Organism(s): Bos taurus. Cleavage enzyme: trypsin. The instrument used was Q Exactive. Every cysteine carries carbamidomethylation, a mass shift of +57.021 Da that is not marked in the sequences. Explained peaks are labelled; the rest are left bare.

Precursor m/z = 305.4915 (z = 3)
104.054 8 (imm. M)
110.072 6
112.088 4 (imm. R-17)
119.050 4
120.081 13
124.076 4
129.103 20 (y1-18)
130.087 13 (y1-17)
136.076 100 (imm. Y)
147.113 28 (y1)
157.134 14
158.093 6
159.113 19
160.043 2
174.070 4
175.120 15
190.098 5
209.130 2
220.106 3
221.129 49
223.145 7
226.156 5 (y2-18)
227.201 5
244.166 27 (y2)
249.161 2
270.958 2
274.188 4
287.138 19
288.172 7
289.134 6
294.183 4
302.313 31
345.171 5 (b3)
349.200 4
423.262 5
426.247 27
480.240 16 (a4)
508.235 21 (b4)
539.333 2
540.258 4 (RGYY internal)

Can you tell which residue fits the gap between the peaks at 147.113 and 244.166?
A residue mass of 97.053, that of proline (P), matches the observed gap of 97.053.

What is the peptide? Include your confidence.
{"MRGYYPK": "almost certain, 99%"}

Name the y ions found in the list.
y1 and y2.